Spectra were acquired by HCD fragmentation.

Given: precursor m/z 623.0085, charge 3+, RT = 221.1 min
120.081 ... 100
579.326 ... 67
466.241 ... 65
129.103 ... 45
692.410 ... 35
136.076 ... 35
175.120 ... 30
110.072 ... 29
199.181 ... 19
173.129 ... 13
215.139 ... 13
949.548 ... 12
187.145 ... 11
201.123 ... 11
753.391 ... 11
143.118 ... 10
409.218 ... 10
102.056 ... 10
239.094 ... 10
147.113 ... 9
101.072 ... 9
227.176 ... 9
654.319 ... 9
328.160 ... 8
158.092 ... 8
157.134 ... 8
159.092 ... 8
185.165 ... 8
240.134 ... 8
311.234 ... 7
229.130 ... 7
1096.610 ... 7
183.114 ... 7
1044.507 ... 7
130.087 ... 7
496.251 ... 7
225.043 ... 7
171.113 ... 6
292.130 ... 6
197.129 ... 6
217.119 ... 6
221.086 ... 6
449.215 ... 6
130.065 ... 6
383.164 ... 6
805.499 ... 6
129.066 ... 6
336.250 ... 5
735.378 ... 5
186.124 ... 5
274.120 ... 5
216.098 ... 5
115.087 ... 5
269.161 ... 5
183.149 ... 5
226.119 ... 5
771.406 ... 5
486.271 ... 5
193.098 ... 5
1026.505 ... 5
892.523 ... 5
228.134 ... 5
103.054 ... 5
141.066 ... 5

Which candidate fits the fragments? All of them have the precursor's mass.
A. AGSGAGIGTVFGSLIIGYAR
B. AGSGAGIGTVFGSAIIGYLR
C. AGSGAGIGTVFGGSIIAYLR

Final answer: A, AGSGAGIGTVFGSLIIGYAR. Ion matches (b and y): 12 for A, 8 for B and 7 for C.

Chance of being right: 99%
Labelled peaks: 101.072 -> a2 | 120.081 -> F immonium | 129.066 -> b2 | 136.076 -> Y immonium | 143.118 -> GI-CO internal | 158.092 -> y1-NH3 | 171.113 -> GI internal | 173.129 -> TV-CO internal | 175.120 -> y1 | 183.114 -> TV-H2O internal | 199.181 -> LI-CO internal | 201.123 -> TV internal | 216.098 -> b3 | 227.176 -> LI internal | 228.134 -> GIG internal | 229.130 -> y2-NH3 | 274.120 -> FGS-H2O internal | 292.130 -> FGS internal | 383.164 -> b6-H2O | 409.218 -> y3 | 449.215 -> y4-NH3 | 466.241 -> y4 | 496.251 -> b7-H2O | 579.326 -> y5 | 654.319 -> b9-H2O | 692.410 -> y6 | 753.391 -> b10-H2O | 771.406 -> b10 | 805.499 -> y7 | 892.523 -> y8 | 949.548 -> y9 | 1044.507 -> b13-H2O | 1096.610 -> y10